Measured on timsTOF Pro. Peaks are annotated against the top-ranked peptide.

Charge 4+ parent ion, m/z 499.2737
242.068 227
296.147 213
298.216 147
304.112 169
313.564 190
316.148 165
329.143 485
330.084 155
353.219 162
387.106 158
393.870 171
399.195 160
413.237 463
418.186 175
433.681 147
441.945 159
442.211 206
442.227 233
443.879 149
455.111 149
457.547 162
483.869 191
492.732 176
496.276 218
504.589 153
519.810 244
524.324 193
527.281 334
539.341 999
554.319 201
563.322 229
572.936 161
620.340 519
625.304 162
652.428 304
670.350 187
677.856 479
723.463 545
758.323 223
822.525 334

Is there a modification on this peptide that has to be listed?
No.

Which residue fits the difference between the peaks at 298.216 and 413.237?
It works out to 115.021, which fits aspartate (D) (residue mass 115.027).

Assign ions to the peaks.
[(539.341, "y4"), (652.428, "y5"), (723.463, "y6"), (822.525, "y7"), (519.810, "y9 2+"), (563.322, "y10 2+"), (620.340, "y11 2+"), (677.856, "y12 2+"), (298.216, "b3"), (413.237, "b4"), (527.281, "b5"), (554.319, "y10-H2O 2+"), (304.112, "internal SSE"), (316.148, "internal SEV"), (329.143, "internal VDN"), (442.227, "internal VDNL")]

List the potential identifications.
VVVDNLDNSSEVAIHRVK
Chance of being right: 99%

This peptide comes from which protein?
UDP-glucose 4-epimerase (LOC101504754, A0A1S2YXI1, Cicer arietinum), residues 73 to 90; the same sequence is also encoded elsewhere (other genes: 1).

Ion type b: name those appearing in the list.
b3, b4 and b5.

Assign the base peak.
The ion at m/z 539.341 is y4, corresponding to the last 4 residues (HRVK), charge 1+.

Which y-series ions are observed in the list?
y4, y5, y6, y7, y9, y10, y11 and y12.